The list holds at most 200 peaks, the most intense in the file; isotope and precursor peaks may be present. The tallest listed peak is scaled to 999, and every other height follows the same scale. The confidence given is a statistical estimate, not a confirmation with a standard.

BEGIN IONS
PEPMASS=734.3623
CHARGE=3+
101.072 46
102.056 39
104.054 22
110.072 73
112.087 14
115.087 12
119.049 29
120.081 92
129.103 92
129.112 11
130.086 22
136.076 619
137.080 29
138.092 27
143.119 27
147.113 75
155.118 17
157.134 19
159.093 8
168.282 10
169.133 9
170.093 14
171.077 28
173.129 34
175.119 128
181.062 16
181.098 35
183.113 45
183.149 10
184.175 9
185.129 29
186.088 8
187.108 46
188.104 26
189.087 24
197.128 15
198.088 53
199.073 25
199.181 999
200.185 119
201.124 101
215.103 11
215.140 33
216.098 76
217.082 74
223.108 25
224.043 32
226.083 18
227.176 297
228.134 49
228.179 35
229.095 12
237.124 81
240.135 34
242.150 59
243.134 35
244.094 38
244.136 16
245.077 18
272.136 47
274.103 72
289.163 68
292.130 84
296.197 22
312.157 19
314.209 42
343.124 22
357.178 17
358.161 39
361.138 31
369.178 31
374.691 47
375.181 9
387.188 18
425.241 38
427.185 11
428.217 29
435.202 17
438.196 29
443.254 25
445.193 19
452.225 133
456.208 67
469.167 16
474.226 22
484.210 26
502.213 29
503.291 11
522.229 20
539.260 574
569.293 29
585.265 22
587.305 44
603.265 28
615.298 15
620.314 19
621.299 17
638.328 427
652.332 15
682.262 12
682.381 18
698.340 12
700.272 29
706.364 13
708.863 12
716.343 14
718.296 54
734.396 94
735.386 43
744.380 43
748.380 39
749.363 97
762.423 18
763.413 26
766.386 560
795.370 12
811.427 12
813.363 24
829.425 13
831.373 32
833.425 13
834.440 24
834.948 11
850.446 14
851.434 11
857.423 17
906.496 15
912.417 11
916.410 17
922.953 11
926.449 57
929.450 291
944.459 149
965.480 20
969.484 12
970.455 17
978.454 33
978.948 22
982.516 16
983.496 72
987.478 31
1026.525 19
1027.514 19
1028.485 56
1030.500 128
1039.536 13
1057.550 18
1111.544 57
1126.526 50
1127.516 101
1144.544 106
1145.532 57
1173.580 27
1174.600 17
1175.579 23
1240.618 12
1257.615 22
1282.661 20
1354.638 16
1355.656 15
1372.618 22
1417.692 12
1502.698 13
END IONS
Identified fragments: 175.119 y1 +R, 289.163 y2 +N, 452.225 y3 +Y, 539.260 y4 +S, 638.328 y5 +V, 766.386 y6 +Q, 929.450 y7 +Y, 1030.500 y8 +T, 1144.544 y9 +N, 1257.615 y10 +I, 227.176 b2 +LI, 314.209 b3 +S, 443.254 b4 +E, 587.305 b6 +GS, 829.425 b8 +LE, 944.459 b9 +D, 1057.550 b10 +I, 272.136 y2-NH3, 435.202 y3-NH3, 522.229 y4-NH3, 620.314 y5-H2O, 621.299 y5-NH3, 748.380 y6-H2O, 749.363 y6-NH3, 374.691 y6-H2O 2+, 375.181 y6-NH3 2+, 912.417 y7-NH3, 1126.526 y9-H2O, 1127.516 y9-NH3, 1354.638 y11-H2O, 296.197 b3-H2O, 425.241 b4-H2O, 569.293 b6-H2O, 682.381 b7-H2O, 811.427 b8-H2O, 926.449 b9-H2O, 1039.536 b10-H2O, 1417.692 b13-H2O, 199.181 a2, 173.129 internal IS-CO, 183.113 internal IS-H2O, 187.108 internal VS, 188.104 internal NT-CO, 189.087 internal SE-CO, 198.088 internal NT-H2O, 199.073 internal SE-H2O, 201.124 internal IS, 215.140 internal LE-CO, 216.098 internal NT, 217.082 internal SE, 228.134 internal IN, 243.134 internal LE, 245.077 internal ED, 274.103 internal SEG, 292.130 internal YQ, 358.161 internal LED, 361.138 internal SEGS, 387.188 internal ISEG, 445.193 internal SLED, 101.072 imm. Q, 102.056 imm. E, 112.087 imm. R-NH3, 129.112 imm. R, 136.076 imm. Y, 137.080 imm. Y iso1, 200.185 a2 iso1, 228.179 b2 iso1
Call: LISEGSLEDINTYQVSYNR, 0.99
Mods: none
Theoretical neutral mass: 2200.0648 Da
Species: Bacillus subtilis
Measured neutral mass: 2200.065 Da
Order taken from the database: G5-S6, L7-E8

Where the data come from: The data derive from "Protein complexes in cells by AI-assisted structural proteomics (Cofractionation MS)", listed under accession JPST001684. Sample source (organism): Bacillus subtilis subsp. subtilis str. 168. Experimental condition: strain: 168. Cleaved with trypsin. The data come from Q Exactive.